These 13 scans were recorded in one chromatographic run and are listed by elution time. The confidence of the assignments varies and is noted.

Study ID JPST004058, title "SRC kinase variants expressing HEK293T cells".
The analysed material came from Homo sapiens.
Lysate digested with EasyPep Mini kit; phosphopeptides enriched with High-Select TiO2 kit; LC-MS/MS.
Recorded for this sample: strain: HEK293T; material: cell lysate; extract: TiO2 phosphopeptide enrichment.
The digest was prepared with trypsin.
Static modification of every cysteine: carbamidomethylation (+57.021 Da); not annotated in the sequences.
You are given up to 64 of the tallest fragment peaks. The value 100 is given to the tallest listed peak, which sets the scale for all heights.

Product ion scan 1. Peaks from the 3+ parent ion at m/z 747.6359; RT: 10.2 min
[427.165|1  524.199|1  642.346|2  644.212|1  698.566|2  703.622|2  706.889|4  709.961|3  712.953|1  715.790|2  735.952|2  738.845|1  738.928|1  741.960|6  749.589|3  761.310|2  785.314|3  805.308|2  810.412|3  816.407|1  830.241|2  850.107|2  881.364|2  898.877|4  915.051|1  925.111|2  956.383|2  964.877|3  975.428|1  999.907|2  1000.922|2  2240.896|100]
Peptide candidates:
- NQSDINHSTSGSHY(ph)ENSQR (confidence 35%)
- NQSDINHSTSGSHYENS(ph)QR (confidence 10%)
Precursor neutral mass: 2239.886 Da
Matched peaks under the best match:
[427.165|1[b4-H2O]  524.199|1[?]  642.346|2[?]  644.212|1[?]  698.566|2[?]  703.622|2[?]  706.889|4[?]  709.961|3[?]  712.953|1[?]  715.790|2[?]  735.952|2[?]  738.845|1[?]  738.928|1[?]  741.960|6[precursor-NH3^3+]  749.589|3[?]  761.310|2[?]  785.314|3[y13^2+]  805.308|2[?]  810.412|3[?]  816.407|1[?]  830.241|2[?]  850.107|2[?]  881.364|2[?]  898.877|4[y15^2+]  915.051|1[?]  925.111|2[?]  956.383|2[y16^2+]  964.877|3[?]  975.428|1[?]  999.907|2[y17^2+]  1000.922|2[?]  2240.896|100[precursor]]

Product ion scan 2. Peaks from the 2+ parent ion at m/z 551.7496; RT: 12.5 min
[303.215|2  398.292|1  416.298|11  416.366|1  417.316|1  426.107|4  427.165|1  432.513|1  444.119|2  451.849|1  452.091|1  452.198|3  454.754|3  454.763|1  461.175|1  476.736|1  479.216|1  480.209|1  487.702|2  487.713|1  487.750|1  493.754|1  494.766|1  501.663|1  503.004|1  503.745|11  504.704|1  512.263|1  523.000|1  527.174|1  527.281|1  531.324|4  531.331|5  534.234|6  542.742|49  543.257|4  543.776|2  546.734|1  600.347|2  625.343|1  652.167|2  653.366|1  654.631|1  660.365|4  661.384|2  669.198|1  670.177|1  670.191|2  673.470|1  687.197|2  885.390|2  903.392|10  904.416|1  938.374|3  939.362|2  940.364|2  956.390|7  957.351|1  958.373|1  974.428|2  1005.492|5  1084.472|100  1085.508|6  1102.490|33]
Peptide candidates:
- QAY(ph)EDLRK (confidence 99%)
PTMs: phosphorylation on Y3
Precursor error: -0.9 ppm
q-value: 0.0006
Species: Homo sapiens
Precursor neutral mass: 1101.485 Da
Matched peaks:
[303.215|2[y2]  398.292|1[?]  416.298|11[y3]  416.366|1[?]  417.316|1[?]  426.107|4[b3-NH3]  427.165|1[?]  432.513|1[?]  444.119|2[?]  451.849|1[?]  452.091|1[?]  452.198|3[y6^2+]  454.754|3[?]  454.763|1[?]  461.175|1[?]  476.736|1[?]  479.216|1[y7-NH3^2+]  480.209|1[?]  487.702|2[?]  487.713|1[y7^2+]  487.750|1[?]  493.754|1[?]  494.766|1[?]  501.663|1[?]  503.004|1[?]  503.745|11[?]  504.704|1[?]  512.263|1[?]  523.000|1[?]  527.174|1[?]  527.281|1[?]  531.324|4[y4]  531.331|5[?]  534.234|6[?]  542.742|49[precursor-H2O^2+]  543.257|4[?]  543.776|2[?]  546.734|1[?]  600.347|2[?]  625.343|1[?]  652.167|2[?]  653.366|1[?]  654.631|1[?]  660.365|4[y5]  661.384|2[?]  669.198|1[b5-H2O]  670.177|1[b5-NH3]  670.191|2[?]  673.470|1[?]  687.197|2[b5]  885.390|2[y6-H2O]  903.392|10[y6]  904.416|1[?]  938.374|3[b7-H2O]  939.362|2[b7-NH3]  940.364|2[?]  956.390|7[b7]  957.351|1[?]  958.373|1[?]  974.428|2[y7]  1005.492|5[?]  1084.472|100[?]  1085.508|6[?]  1102.490|33[precursor]]

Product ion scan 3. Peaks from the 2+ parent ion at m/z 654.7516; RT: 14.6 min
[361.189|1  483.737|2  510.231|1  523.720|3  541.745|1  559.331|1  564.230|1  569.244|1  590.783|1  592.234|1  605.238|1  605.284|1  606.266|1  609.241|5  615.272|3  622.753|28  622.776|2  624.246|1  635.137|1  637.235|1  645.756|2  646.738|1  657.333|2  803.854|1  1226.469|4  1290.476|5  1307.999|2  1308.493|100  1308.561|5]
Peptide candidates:
- M(ox)DY(ph)EDDRLR (confidence 90%)
PTMs: oxidation on M1 and phosphorylation on Y3
Precursor error: +2.5 ppm
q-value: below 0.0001
Species: Homo sapiens
Precursor neutral mass: 1307.489 Da
Matched peaks:
[361.189|1[?]  483.737|2[?]  510.231|1[?]  523.720|3[y7^2+]  541.745|1[?]  559.331|1[y4]  564.230|1[?]  569.244|1[?]  590.783|1[?]  592.234|1[?]  605.238|1[?]  605.284|1[?]  606.266|1[?]  609.241|5[?]  615.272|3[?]  622.753|28[precursor-CH4SO^2+]  622.776|2[?]  624.246|1[?]  635.137|1[b4]  637.235|1[?]  645.756|2[precursor-H2O^2+]  646.738|1[?]  657.333|2[y5-NH3]  803.854|1[?]  1226.469|4[?]  1290.476|5[?]  1307.999|2[?]  1308.493|100[precursor]  1308.561|5[?]]

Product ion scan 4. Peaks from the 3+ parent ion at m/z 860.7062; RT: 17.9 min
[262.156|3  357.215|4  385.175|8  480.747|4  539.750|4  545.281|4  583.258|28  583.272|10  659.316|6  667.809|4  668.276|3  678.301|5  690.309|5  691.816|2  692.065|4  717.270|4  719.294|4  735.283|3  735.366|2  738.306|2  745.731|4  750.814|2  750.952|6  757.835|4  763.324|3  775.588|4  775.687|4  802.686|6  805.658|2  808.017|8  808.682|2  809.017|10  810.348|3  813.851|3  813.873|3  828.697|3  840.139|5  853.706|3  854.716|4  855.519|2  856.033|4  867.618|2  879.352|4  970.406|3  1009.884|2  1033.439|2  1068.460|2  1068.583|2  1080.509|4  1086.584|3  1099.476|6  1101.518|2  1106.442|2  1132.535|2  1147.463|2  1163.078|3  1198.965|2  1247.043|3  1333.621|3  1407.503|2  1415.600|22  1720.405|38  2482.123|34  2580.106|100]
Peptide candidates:
- ASPEPQRENAS(ph)PAPGTTAEEAM(ox)SR (confidence 90%)
PTMs: phosphorylation on S11 and oxidation on M22
Precursor error: +0.3 ppm
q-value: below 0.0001
Species: Homo sapiens
Precursor neutral mass: 2579.097 Da
Matched peaks:
[262.156|3[?]  357.215|4[?]  385.175|8[b4]  480.747|4[?]  539.750|4[?]  545.281|4[?]  583.258|28[y11^2+]  583.272|10[?]  659.316|6[b13-H3PO4^2+]  667.809|4[?]  668.276|3[?]  678.301|5[?]  690.309|5[?]  691.816|2[?]  692.065|4[?]  717.270|4[?]  719.294|4[?]  735.283|3[?]  735.366|2[?]  738.306|2[y6]  745.731|4[?]  750.814|2[y14^2+]  750.952|6[?]  757.835|4[?]  763.324|3[?]  775.588|4[?]  775.687|4[?]  802.686|6[?]  805.658|2[?]  808.017|8[y22^3+]  808.682|2[?]  809.017|10[?]  810.348|3[?]  813.851|3[?]  813.873|3[?]  828.697|3[?]  840.139|5[?]  853.706|3[?]  854.716|4[precursor-H2O^3+]  855.519|2[?]  856.033|4[?]  867.618|2[?]  879.352|4[?]  970.406|3[?]  1009.884|2[?]  1033.439|2[?]  1068.460|2[y10]  1068.583|2[?]  1080.509|4[b10]  1086.584|3[?]  1099.476|6[?]  1101.518|2[y11-CH4SO]  1106.442|2[?]  1132.535|2[?]  1147.463|2[?]  1163.078|3[?]  1198.965|2[?]  1247.043|3[?]  1333.621|3[y13]  1407.503|2[?]  1415.600|22[b13]  1720.405|38[?]  2482.123|34[?]  2580.106|100[precursor]]

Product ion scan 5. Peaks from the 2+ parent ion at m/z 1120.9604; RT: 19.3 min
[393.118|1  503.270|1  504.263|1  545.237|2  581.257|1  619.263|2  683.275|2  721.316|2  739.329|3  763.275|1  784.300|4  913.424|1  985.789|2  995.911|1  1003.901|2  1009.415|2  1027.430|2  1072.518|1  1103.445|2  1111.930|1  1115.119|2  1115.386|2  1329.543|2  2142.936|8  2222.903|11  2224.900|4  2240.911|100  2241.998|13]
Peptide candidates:
- SFSTGTSAGGSSSSQQNS(ph)PQMK (confidence 85%)
PTMs: phosphorylation on S18
Precursor error: +0.4 ppm
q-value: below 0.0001
Species: Homo sapiens
Precursor neutral mass: 2239.906 Da
Matched peaks:
[393.118|1[?]  503.270|1[y4]  504.263|1[?]  545.237|2[?]  581.257|1[b6]  619.263|2[?]  683.275|2[?]  721.316|2[b8-H2O]  739.329|3[b8]  763.275|1[?]  784.300|4[y6]  913.424|1[?]  985.789|2[?]  995.911|1[?]  1003.901|2[y20^2+]  1009.415|2[b12-H2O]  1027.430|2[b12]  1072.518|1[?]  1103.445|2[?]  1111.930|1[?]  1115.119|2[?]  1115.386|2[?]  1329.543|2[b15]  2142.936|8[?]  2222.903|11[?]  2224.900|4[?]  2240.911|100[precursor]  2241.998|13[?]]

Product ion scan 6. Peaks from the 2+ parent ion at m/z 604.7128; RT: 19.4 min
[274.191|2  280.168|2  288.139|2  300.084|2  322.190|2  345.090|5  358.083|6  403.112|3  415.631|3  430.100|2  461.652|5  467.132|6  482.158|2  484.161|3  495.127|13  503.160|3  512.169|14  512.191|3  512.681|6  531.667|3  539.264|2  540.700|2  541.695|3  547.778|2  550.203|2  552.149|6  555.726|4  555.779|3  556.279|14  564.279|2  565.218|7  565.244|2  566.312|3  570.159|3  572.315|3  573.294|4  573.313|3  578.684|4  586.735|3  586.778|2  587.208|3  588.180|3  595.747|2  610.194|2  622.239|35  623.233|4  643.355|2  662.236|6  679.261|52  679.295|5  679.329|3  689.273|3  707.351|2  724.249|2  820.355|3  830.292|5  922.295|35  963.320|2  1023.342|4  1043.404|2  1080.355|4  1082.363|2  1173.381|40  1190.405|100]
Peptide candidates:
- QGTY(ph)GGY(ph)FR (confidence 99%)
PTMs: phosphorylation on Y4 and phosphorylation on Y7
Precursor error: +0.8 ppm
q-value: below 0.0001
Precursor neutral mass: 1207.411 Da
Matched peaks:
[274.191|2[?]  280.168|2[?]  288.139|2[?]  300.084|2[?]  322.190|2[y2]  345.090|5[?]  358.083|6[internal Y(ph)GG]  403.112|3[?]  415.631|3[?]  430.100|2[?]  461.652|5[y6^2+]  467.132|6[?]  482.158|2[?]  484.161|3[?]  495.127|13[?]  503.160|3[y7-H2O^2+]  512.169|14[y7^2+]  512.191|3[?]  512.681|6[?]  531.667|3[y8-H2O^2+]  539.264|2[?]  540.700|2[?]  541.695|3[?]  547.778|2[?]  550.203|2[?]  552.149|6[?]  555.726|4[precursor-H3PO4^2+]  555.779|3[?]  556.279|14[?]  564.279|2[?]  565.218|7[y3]  565.244|2[?]  566.312|3[?]  570.159|3[b5-NH3]  572.315|3[?]  573.294|4[?]  573.313|3[?]  578.684|4[?]  586.735|3[?]  586.778|2[?]  587.208|3[?]  588.180|3[?]  595.747|2[?]  610.194|2[?]  622.239|35[y4]  623.233|4[?]  643.355|2[?]  662.236|6[y5-NH3]  679.261|52[y5]  679.295|5[?]  679.329|3[?]  689.273|3[?]  707.351|2[?]  724.249|2[?]  820.355|3[?]  830.292|5[?]  922.295|35[y6]  963.320|2[?]  1023.342|4[y7]  1043.404|2[?]  1080.355|4[y8]  1082.363|2[?]  1173.381|40[?]  1190.405|100[?]]

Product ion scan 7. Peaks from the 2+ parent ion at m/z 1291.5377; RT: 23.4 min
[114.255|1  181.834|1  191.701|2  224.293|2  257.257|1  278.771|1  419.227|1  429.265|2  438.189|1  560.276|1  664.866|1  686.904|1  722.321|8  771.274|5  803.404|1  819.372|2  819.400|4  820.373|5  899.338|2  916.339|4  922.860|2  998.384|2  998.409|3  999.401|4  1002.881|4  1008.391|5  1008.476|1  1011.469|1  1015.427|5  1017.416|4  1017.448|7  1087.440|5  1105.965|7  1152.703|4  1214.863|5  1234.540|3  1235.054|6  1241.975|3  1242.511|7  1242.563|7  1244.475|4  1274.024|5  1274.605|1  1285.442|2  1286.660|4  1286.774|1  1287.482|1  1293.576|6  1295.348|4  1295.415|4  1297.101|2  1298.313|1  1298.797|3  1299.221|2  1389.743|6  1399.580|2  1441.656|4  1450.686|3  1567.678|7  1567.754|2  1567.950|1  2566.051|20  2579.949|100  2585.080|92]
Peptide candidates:
- QENCGAQQVPAGPGTST(ph)PPSS(ph)PVR (confidence 40%)
- QENCGAQQVPAGPGTS(ph)TPPSS(ph)PVR (confidence 25%)
- QENCGAQQVPAGPGTST(ph)PPS(ph)SPVR (confidence 10%)
- QENCGAQQVPAGPGTS(ph)TPPS(ph)SPVR (confidence 5%)
Species: Homo sapiens
Precursor neutral mass: 2581.061 Da
Matched peaks under the best match:
[114.255|1[?]  181.834|1[?]  191.701|2[?]  224.293|2[?]  257.257|1[?]  278.771|1[?]  419.227|1[?]  429.265|2[?]  438.189|1[?]  560.276|1[?]  664.866|1[?]  686.904|1[?]  722.321|8[y6]  771.274|5[b7-NH3]  803.404|1[?]  819.372|2[y7]  819.400|4[?]  820.373|5[?]  899.338|2[b8-NH3]  916.339|4[?]  922.860|2[?]  998.384|2[?]  998.409|3[b9-NH3]  999.401|4[?]  1002.881|4[?]  1008.391|5[?]  1008.476|1[?]  1011.469|1[?]  1015.427|5[b9]  1017.416|4[?]  1017.448|7[y20-NH3^2+]  1087.440|5[y9]  1105.965|7[y21^2+]  1152.703|4[?]  1214.863|5[?]  1234.540|3[?]  1235.054|6[?]  1241.975|3[?]  1242.511|7[?]  1242.563|7[precursor-H3PO4^2+]  1244.475|4[?]  1274.024|5[?]  1274.605|1[?]  1285.442|2[?]  1286.660|4[?]  1286.774|1[?]  1287.482|1[?]  1293.576|6[?]  1295.348|4[?]  1295.415|4[?]  1297.101|2[?]  1298.313|1[?]  1298.797|3[?]  1299.221|2[?]  1389.743|6[?]  1399.580|2[y13]  1441.656|4[?]  1450.686|3[?]  1567.678|7[y15]  1567.754|2[?]  1567.950|1[?]  2566.051|20[?]  2579.949|100[?]  2585.080|92[?]]

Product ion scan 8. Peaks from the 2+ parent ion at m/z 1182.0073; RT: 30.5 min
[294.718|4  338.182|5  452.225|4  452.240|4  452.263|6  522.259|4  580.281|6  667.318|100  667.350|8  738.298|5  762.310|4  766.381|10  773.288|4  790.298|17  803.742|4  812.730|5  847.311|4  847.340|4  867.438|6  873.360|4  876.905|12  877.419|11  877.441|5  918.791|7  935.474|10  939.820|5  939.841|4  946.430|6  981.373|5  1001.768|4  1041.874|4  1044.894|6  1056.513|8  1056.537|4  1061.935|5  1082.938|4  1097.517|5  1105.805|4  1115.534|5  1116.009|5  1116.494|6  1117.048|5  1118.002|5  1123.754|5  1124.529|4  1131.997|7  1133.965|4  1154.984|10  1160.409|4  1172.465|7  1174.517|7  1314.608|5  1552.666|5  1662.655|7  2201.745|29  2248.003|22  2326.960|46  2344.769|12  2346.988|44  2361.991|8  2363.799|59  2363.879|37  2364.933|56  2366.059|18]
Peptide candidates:
- QIDSS(ph)PVGGETDETTVSQNYR (confidence 60%)
- QIDS(ph)SPVGGETDETTVSQNYR (confidence 30%)
Species: Homo sapiens
Precursor neutral mass: 2362.000 Da
Matched peaks under the best match:
[294.718|4[?]  338.182|5[y2]  452.225|4[y3]  452.240|4[?]  452.263|6[?]  522.259|4[?]  580.281|6[y4]  667.318|100[y5]  667.350|8[?]  738.298|5[?]  762.310|4[?]  766.381|10[y6]  773.288|4[?]  790.298|17[b7-NH3]  803.742|4[?]  812.730|5[?]  847.311|4[b8-NH3]  847.340|4[?]  867.438|6[y7]  873.360|4[?]  876.905|12[y16^2+]  877.419|11[?]  877.441|5[?]  918.791|7[?]  935.474|10[?]  939.820|5[?]  939.841|4[?]  946.430|6[?]  981.373|5[?]  1001.768|4[?]  1041.874|4[?]  1044.894|6[?]  1056.513|8[?]  1056.537|4[?]  1061.935|5[?]  1082.938|4[?]  1097.517|5[y9]  1105.805|4[?]  1115.534|5[?]  1116.009|5[?]  1116.494|6[?]  1117.048|5[?]  1118.002|5[?]  1123.754|5[?]  1124.529|4[?]  1131.997|7[?]  1133.965|4[?]  1154.984|10[?]  1160.409|4[?]  1172.465|7[?]  1174.517|7[?]  1314.608|5[?]  1552.666|5[?]  1662.655|7[?]  2201.745|29[?]  2248.003|22[?]  2326.960|46[?]  2344.769|12[?]  2346.988|44[?]  2361.991|8[?]  2363.799|59[?]  2363.879|37[?]  2364.933|56[?]  2366.059|18[?]]

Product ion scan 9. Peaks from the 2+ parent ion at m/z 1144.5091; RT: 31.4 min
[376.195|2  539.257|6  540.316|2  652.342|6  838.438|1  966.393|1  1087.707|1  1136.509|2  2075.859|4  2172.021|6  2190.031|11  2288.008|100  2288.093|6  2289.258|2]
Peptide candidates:
- VLQAQGSS(ph)DPEEESVLYSNR (confidence 60%)
- VLQAQGS(ph)SDPEEESVLYSNR (confidence 30%)
Species: Homo sapiens
Precursor neutral mass: 2287.004 Da
Matched peaks under the best match:
[376.195|2[y3]  539.257|6[y4]  540.316|2[b5]  652.342|6[y5]  838.438|1[y7]  966.393|1[b9]  1087.707|1[?]  1136.509|2[?]  2075.859|4[y18]  2172.021|6[?]  2190.031|11[?]  2288.008|100[precursor]  2288.093|6[?]  2289.258|2[?]]

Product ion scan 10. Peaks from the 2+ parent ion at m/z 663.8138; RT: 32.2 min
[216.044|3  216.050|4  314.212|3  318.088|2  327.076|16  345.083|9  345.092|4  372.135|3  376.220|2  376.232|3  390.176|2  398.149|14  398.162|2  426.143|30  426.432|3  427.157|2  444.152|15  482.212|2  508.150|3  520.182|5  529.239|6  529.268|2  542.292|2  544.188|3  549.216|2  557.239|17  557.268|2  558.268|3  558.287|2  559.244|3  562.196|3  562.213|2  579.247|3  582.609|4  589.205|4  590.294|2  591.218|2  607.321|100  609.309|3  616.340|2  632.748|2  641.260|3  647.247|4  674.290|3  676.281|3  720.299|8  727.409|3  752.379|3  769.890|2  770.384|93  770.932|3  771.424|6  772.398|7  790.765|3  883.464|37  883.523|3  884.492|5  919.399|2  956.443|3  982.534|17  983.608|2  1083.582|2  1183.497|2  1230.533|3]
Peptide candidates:
- Y(ph)TVIYPYTAR (confidence 99%)
PTMs: phosphorylation on Y1
Precursor error: +5.5 ppm
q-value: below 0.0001
Species: Homo sapiens
Precursor neutral mass: 1325.613 Da
Matched peaks:
[216.044|3[a1]  216.050|4[?]  314.212|3[?]  318.088|2[?]  327.076|16[b2-H2O]  345.083|9[b2]  345.092|4[?]  372.135|3[?]  376.220|2[internal VIY]  376.232|3[?]  390.176|2[?]  398.149|14[?]  398.162|2[?]  426.143|30[b3-H2O]  426.432|3[?]  427.157|2[?]  444.152|15[b3]  482.212|2[?]  508.150|3[?]  520.182|5[?]  529.239|6[a4]  529.268|2[?]  542.292|2[y9^2+]  544.188|3[?]  549.216|2[?]  557.239|17[b4]  557.268|2[?]  558.268|3[?]  558.287|2[?]  559.244|3[?]  562.196|3[?]  562.213|2[?]  579.247|3[?]  582.609|4[?]  589.205|4[?]  590.294|2[y5-NH3]  591.218|2[?]  607.321|100[y5]  609.309|3[?]  616.340|2[?]  632.748|2[?]  641.260|3[?]  647.247|4[?]  674.290|3[?]  676.281|3[?]  720.299|8[b5]  727.409|3[?]  752.379|3[?]  769.890|2[?]  770.384|93[y6]  770.932|3[?]  771.424|6[?]  772.398|7[?]  790.765|3[?]  883.464|37[y7]  883.523|3[?]  884.492|5[?]  919.399|2[?]  956.443|3[?]  982.534|17[y8]  983.608|2[?]  1083.582|2[y9]  1183.497|2[?]  1230.533|3[?]]

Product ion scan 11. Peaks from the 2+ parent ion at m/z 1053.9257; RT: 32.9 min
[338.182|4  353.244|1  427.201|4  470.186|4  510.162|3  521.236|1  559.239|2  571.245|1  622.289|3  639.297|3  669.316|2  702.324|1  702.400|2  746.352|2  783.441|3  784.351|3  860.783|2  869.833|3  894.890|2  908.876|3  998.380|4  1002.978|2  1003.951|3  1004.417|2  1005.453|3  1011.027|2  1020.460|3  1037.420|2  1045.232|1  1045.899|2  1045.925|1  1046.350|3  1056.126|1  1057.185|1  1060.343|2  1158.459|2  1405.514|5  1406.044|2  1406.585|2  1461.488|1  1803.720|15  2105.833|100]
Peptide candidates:
- SSEPSTLSNEEY(ph)MYAYR (confidence 35%)
- SSEPSTLSNEEYMY(ph)AYR (confidence 20%)
Precursor neutral mass: 2105.837 Da
Matched peaks under the best match:
[338.182|4[y2]  353.244|1[?]  427.201|4[?]  470.186|4[b5-H2O]  510.162|3[?]  521.236|1[?]  559.239|2[?]  571.245|1[b6-H2O]  622.289|3[?]  639.297|3[?]  669.316|2[?]  702.324|1[b7]  702.400|2[?]  746.352|2[?]  783.441|3[?]  784.351|3[?]  860.783|2[?]  869.833|3[?]  894.890|2[?]  908.876|3[?]  998.380|4[?]  1002.978|2[?]  1003.951|3[?]  1004.417|2[?]  1005.453|3[?]  1011.027|2[?]  1020.460|3[?]  1037.420|2[?]  1045.232|1[?]  1045.899|2[?]  1045.925|1[?]  1046.350|3[?]  1056.126|1[?]  1057.185|1[?]  1060.343|2[?]  1158.459|2[?]  1405.514|5[y10]  1406.044|2[?]  1406.585|2[?]  1461.488|1[?]  1803.720|15[y14]  2105.833|100[?]]

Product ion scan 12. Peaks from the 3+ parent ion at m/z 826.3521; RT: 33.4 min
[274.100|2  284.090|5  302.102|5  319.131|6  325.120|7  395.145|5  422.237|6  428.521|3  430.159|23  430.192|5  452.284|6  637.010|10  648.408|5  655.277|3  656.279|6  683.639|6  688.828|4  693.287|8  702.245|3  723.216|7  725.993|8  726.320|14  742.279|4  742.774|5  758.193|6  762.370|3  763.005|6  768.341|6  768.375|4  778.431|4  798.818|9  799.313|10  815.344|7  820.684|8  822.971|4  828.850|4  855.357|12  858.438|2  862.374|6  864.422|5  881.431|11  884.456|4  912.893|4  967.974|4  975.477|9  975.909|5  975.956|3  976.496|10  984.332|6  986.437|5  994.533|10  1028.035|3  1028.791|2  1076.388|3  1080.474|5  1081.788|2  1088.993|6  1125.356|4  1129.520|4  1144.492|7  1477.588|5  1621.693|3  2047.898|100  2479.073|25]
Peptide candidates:
- DGEQPQILLEDSSAGEDS(ph)VHDR (confidence 45%)
- DGEQPQILLEDSS(ph)AGEDSVHDR (confidence 25%)
- DGEQPQILLEDS(ph)SAGEDSVHDR (confidence 20%)
Species: Homo sapiens
Precursor neutral mass: 2476.034 Da
Matched peaks under the best match:
[274.100|2[a3]  284.090|5[b3-H2O]  302.102|5[b3]  319.131|6[?]  325.120|7[?]  395.145|5[?]  422.237|6[?]  428.521|3[?]  430.159|23[b4]  430.192|5[?]  452.284|6[?]  637.010|10[?]  648.408|5[?]  655.277|3[b6]  656.279|6[?]  683.639|6[?]  688.828|4[?]  693.287|8[y13-H3PO4^2+]  702.245|3[?]  723.216|7[?]  725.993|8[y19^3+]  726.320|14[?]  742.279|4[y13^2+]  742.774|5[y13^2+ M+1]  758.193|6[?]  762.370|3[?]  763.005|6[?]  768.341|6[b7]  768.375|4[?]  778.431|4[?]  798.818|9[y14^2+]  799.313|10[y14^2+ M+1]  815.344|7[?]  820.684|8[precursor-NH3^3+]  822.971|4[?]  828.850|4[?]  855.357|12[y15^2+]  858.438|2[?]  862.374|6[?]  864.422|5[b8-NH3]  881.431|11[b8]  884.456|4[?]  912.893|4[?]  967.974|4[?]  975.477|9[y18-H3PO4^2+]  975.909|5[y17^2+]  975.956|3[?]  976.496|10[b9-H2O]  984.332|6[?]  986.437|5[?]  994.533|10[b9]  1028.035|3[?]  1028.791|2[?]  1076.388|3[?]  1080.474|5[?]  1081.788|2[?]  1088.993|6[?]  1125.356|4[?]  1129.520|4[?]  1144.492|7[y20-NH3^2+]  1477.588|5[?]  1621.693|3[?]  2047.898|100[y18]  2479.073|25[?]]

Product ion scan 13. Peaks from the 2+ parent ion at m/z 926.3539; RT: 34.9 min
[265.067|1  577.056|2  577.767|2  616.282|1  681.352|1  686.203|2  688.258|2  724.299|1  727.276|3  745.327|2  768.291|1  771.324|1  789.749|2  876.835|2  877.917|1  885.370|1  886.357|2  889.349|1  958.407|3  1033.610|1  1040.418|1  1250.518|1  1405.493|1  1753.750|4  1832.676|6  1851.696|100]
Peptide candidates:
- KDDY(ph)EYCMSEYLR (confidence 60%)
Precursor neutral mass: 1850.693 Da
Matched peaks:
[265.067|1[?]  577.056|2[?]  577.767|2[?]  616.282|1[?]  681.352|1[?]  686.203|2[?]  688.258|2[?]  724.299|1[?]  727.276|3[?]  745.327|2[?]  768.291|1[?]  771.324|1[?]  789.749|2[?]  876.835|2[?]  877.917|1[?]  885.370|1[?]  886.357|2[?]  889.349|1[?]  958.407|3[y7]  1033.610|1[?]  1040.418|1[?]  1250.518|1[y9]  1405.493|1[?]  1753.750|4[?]  1832.676|6[?]  1851.696|100[precursor]]